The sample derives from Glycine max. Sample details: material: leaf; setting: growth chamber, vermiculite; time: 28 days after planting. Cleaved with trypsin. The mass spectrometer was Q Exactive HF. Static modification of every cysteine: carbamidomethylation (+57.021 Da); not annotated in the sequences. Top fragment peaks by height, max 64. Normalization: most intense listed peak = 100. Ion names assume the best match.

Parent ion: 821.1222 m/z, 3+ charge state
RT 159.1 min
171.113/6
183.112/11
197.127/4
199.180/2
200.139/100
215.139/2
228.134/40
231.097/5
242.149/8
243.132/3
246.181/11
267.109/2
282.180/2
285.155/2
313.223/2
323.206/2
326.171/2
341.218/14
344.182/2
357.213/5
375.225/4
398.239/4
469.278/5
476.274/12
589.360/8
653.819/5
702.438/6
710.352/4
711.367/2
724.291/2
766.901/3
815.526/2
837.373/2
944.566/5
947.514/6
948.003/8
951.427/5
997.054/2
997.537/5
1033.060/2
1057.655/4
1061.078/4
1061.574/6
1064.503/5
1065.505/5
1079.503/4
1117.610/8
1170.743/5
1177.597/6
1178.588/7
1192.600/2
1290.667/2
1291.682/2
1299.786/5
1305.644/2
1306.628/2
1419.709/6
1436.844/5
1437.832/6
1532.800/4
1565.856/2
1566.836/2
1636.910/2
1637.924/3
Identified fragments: y2 246.181 | y3 375.225 | y4 476.274 | y5 589.360 | y6 702.438 | y7 815.526 | y8 944.566 | y9 1057.655 | y10 1170.743 | y11 1299.786 | y12 1436.844 | y13 1565.856 | y14 1636.910 | y17++ 947.514 | y18++ 997.054 | y20++ 1061.078 | y21++ 1117.610 | b2 228.134 | b3 341.218 | b4 398.239 | b5 469.278 | y3-H2O 357.213 | b3-H2O 323.206 | a2 200.139 | a3 313.223 | int. LG 171.113 | int. LT-H2O 197.127 | int. LT 215.139 | int. TE 231.097 | int. LGA 242.149 | int. EL 243.132 | int. EH 267.109 | int. GAVG 285.155 | int. LTE-H2O 326.171 | int. LTE 344.182 | y20++ isotope 1061.574 | y14 isotope 1637.924
Best candidate: NILGAVGAEAEHELIELLLTEVK (almost certain)
Mass error: -1.1 ppm | Intensity explained: 74% | Bond coverage: 18 of 22 | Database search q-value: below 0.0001 | Protein's organism: Glycine max | Observed mass: 2460.345 Da | Order not fixed by the main ion series: N1-I2, G7-E9, V22-K23